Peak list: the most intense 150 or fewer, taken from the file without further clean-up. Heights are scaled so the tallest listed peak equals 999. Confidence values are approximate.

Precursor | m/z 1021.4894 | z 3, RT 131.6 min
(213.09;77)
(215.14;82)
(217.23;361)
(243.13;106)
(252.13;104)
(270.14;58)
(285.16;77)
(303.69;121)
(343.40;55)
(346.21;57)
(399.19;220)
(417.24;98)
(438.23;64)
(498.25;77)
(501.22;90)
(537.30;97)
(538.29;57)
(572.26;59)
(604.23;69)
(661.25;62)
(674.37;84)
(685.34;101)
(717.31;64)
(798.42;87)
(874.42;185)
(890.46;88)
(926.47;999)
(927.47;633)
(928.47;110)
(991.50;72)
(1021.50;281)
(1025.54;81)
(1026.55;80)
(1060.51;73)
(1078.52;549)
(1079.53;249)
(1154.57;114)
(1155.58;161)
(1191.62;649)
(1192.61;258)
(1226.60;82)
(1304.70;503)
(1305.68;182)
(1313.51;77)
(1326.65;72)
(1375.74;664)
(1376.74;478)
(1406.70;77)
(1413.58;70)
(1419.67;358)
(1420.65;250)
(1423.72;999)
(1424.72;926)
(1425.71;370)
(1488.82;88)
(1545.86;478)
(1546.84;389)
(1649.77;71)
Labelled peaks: 346.21 y_3, 417.24 y_4, 874.42 y_8, 1060.51 y_9, 1419.67 y_12, 1649.77 y_14, 243.13 b_2, 501.22 b_4, 685.34 b_6, 798.42 b_7, 1154.57 b_10, 215.14 a_2, 1155.58 b_10 isotope
Top candidate: LEEEIALLENQMTEPDFWDDNIAAQK
How sure: probable, 90%
Not ruled out: none close
Modified residues: none
Elemental formula: C134H204N32O48S
Theoretical neutral mass: 3061.4226 Da
Precursor mass error: +7.7 ppm
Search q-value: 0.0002
Protein match: Peptide chain release factor 2 (prfB, A0AAX1K595)
Protein's organism: Streptococcus mutans
Neutral mass: 3061.446 Da

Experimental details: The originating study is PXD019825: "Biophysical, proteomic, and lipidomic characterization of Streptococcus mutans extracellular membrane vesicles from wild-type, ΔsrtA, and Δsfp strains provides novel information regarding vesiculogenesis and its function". Source species: Streptococcus mutans serotype C. Sample details: material: cytoplasmic membrane; medium: Terleckyj defined medium; genotype: wild type. The protease used was trypsin. Analysis was carried out on Q Exactive HF.